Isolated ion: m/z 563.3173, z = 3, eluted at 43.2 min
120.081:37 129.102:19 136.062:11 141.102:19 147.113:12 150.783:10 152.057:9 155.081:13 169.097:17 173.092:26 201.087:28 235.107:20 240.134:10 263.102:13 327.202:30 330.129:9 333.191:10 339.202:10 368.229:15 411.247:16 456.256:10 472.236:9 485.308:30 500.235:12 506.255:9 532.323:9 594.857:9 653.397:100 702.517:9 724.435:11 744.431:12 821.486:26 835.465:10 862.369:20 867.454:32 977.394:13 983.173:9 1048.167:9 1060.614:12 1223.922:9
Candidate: AEEVAKPAAPAPAPVAAK (high)
Modifications: none
Elemental formula: C76H126N20O23
Monoisotopic mass: 1686.9305 Da
Explained intensity: 67%
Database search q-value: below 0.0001
From protein: Uncharacterized protein (CHLRE_11g478800v5, A0A2K3D8I4)
Assignments: {"147.113": "y1", "485.308": "y5", "653.397": "y7", "327.202": "y7++", "724.435": "y8", "821.486": "y9", "411.247": "y9++", "1060.614": "y12", "594.857": "y13++", "744.431": "y16++", "201.087": "b2", "330.129": "b3", "500.235": "b5", "867.454": "b9", "129.102": "y1-H2O", "173.092": "a2", "472.236": "a5", "141.102": "int(PA-CO)", "169.097": "int(PA)", "240.134": "int(PAA)", "339.202": "int(APVA)", "368.229": "int(AKPA)"}

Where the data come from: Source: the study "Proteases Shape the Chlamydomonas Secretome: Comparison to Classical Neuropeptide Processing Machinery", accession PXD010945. Sample organism: Chlamydomonas reinhardtii. The sample: material: soluble secretome of mating gametes; extract: SDS-PAGE gel slice, tryptic digest. Digestion protease: trypsin. The peptides were measured on Orbitrap Fusion.